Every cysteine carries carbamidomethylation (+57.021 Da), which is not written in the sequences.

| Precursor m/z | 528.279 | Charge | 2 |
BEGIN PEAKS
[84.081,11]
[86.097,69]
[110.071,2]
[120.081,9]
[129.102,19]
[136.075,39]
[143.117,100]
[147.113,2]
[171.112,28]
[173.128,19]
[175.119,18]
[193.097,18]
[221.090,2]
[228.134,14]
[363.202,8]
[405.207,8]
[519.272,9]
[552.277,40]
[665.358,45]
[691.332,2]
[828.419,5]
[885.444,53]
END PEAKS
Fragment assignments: y1 at 175.119, y3 at 405.207, y4 at 552.277, y5 at 665.358, y6 at 828.419, y7 at 885.444, b2 at 171.112, b3 at 228.134, a2 at 143.117, precursor-H2O^2+ at 519.272, int. GY-CO at 193.097, int. GY at 221.090, imm(L/I) at 86.097, imm(F) at 120.081, imm(Y) at 136.075
Top hit: GLGYLFTER
Probability: 99%
Alternative assignments: -
Molecular formula: C49H74N12O14
Explained intensity: 88%
Bond coverage: 6 of 8
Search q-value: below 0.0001
Order taken from the database: G1-L2, T7-E8

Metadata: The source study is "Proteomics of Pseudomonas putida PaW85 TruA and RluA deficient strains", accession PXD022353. The specimen is from Pseudomonas putida KT2440. Conditions of this sample: strain: PaW85 (KT2440 isogenic); material: whole cells; genotype: wild type; medium: M9 glucose + casamino acids; time: mid-log phase. Digested with trypsin. Instrument used: LTQ Orbitrap XL.